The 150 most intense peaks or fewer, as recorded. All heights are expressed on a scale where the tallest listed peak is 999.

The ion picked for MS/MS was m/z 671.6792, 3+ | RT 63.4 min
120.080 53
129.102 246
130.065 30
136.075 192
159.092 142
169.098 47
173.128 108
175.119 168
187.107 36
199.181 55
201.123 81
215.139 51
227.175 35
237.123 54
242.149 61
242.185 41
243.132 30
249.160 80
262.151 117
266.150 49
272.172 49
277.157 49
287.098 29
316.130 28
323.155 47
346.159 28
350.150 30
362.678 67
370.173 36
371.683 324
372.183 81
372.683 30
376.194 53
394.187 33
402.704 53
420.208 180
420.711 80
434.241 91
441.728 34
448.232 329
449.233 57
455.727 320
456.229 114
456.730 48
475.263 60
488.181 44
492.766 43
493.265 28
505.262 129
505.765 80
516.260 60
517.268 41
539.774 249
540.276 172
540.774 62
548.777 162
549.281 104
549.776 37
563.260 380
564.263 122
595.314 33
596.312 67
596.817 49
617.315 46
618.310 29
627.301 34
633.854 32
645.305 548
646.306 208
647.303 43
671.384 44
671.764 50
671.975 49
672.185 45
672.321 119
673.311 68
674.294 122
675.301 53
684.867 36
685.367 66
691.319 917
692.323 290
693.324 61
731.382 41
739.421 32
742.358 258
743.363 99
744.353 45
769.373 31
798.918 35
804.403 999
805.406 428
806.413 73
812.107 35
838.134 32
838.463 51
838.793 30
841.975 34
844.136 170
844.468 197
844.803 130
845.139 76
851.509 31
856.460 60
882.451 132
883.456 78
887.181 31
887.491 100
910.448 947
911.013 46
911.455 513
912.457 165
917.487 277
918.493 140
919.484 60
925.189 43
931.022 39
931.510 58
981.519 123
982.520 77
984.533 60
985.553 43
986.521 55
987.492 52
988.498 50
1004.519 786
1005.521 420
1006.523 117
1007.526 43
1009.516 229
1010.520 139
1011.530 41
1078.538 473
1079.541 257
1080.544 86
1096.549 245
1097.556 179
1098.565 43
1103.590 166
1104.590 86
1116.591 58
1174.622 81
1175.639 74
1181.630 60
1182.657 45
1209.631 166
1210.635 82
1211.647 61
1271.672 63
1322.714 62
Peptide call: VRMEEPPAVSLLQDWSR
Confidence: 99%
Competing matches: n/a
Chemical formula: C88H141N25O27S
Explained intensity: 80%
Taxon: Homo sapiens
Neutral mass: 2012.016 Da
Order not fixed by the main ion series: V1-E4
Peak assignments: b(2)-NH3^2 (120.080); immonium W (159.092); int. PA (169.098); int. SL-CO (173.128); y(1) (175.119); int. VS (187.107); int. LL-CO (199.181); int. SL (201.123); int. LL (227.175); int. LQ (242.149); y(2) (262.151); int. PPA (266.150); b(5)^2 (323.155); y(5)^2 (346.159); b(6)-H2O^2 (362.678); b(6)^2 (371.683); b(6)^2+i (372.183); b(6)^2+2i (372.683); y(6)-NH3^2 (394.187); y(6)^2 (402.704); b(7)^2 (420.208); b(7)^2+i (420.711); y(3) (448.232); y(3)+i (449.233); b(8)^2 (455.727); b(8)^2+i (456.229); b(8)^2+2i (456.730); b(9)^2 (505.262); b(9)^2+i (505.765); b(4) (516.260); b(4)+i (517.268); b(10)-H2O^2 (539.774); b(10)-H2O^2+i (540.276); b(10)-H2O^2+2i (540.774); b(10)^2 (548.777); b(10)^2+i (549.281); y(4) (563.260); y(4)+i (564.263); b(11)-H2O^2 (596.312); b(11)-H2O^2+i (596.817); b(5) (645.305); b(5)+i (646.306); y(5)-H2O (673.311); y(5)-NH3 (674.294); y(5)-NH3+i (675.301); y(12)^2 (684.867); y(5) (691.319); y(5)+i (692.323); y(5)+2i (693.324); b(6) (742.358); b(6)+i (743.363); y(6) (804.403); y(6)+i (805.406); y(6)+2i (806.413); a(8) (882.451); a(8)+i (883.456); b(8) (910.448); b(8)+i (911.455); b(8)+2i (912.457); y(7) (917.487); y(7)+i (918.493); a(9) (981.519); a(9)+i (982.520); y(8)-NH3 (987.492); y(8)-NH3+i (988.498); y(8) (1004.519); y(8)+i (1005.521); y(8)+2i (1006.523); y(8)+3i (1007.526); b(9) (1009.516); b(9)+i (1010.520); b(9)+2i (1011.530); b(10)-H2O (1078.538); b(10)-H2O+i (1079.541); b(10)-H2O+2i (1080.544); b(10) (1096.549); b(10)+i (1097.556); b(10)+2i (1098.565); y(9) (1103.590); y(9)+i (1104.590); y(10) (1174.622); a(11) (1181.630); b(11) (1209.631); b(11)+i (1210.635); b(11)+2i (1211.647); y(11) (1271.672); b(12) (1322.714)

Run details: The material is from Homo sapiens. Enzymatic digestion was performed using trypsin. Instrument: Orbitrap Eclipse, HCD.